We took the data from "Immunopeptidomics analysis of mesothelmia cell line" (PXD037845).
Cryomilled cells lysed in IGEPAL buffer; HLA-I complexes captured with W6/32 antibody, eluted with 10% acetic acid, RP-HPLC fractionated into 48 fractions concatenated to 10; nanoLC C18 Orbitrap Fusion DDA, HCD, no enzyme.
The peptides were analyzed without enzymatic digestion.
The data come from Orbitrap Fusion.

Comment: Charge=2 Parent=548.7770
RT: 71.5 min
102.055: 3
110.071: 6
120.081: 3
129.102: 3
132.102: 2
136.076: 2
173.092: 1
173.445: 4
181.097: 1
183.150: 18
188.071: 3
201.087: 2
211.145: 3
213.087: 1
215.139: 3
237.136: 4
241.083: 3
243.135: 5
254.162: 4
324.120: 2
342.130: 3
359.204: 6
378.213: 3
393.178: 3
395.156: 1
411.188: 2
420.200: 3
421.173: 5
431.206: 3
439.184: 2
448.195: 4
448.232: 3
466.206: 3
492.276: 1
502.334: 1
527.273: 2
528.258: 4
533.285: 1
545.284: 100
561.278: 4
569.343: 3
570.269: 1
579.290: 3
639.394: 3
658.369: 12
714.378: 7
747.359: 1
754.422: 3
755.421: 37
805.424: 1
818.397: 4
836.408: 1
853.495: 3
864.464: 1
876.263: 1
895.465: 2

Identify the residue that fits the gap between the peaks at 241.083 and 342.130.
The residue matching the gap of 101.047 is threonine (T), residue mass 101.048.

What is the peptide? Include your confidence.
[Gln->pyro-Glu]-QETPLPRSW 99%

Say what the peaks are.
545.28 [y(4)], 755.42 [y(6)], 183.15 [internal-PL-CO], 658.37 [y(5)], 421.17 [b(4)-H2O], 528.26 [y(4)-NH3], 254.16 [internal-PR], 378.21 [y(6)++], 448.23 [y(3)], 211.15 [internal-PL], 342.13 [b(3)], 241.08 [b(2)], 431.21 [y(3)-NH3], 102.06 [immonium E], 439.18 [b(4)], 527.27 [y(4)-H2O], 324.12 [b(3)-H2O], 411.19 [a(4)], 805.42 [b(7)], 213.09 [a(2)]

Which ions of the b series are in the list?
b2, b3, b4 and b7.

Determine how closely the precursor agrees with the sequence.
The calculated m/z is 548.7747, so the error is +4.1 ppm.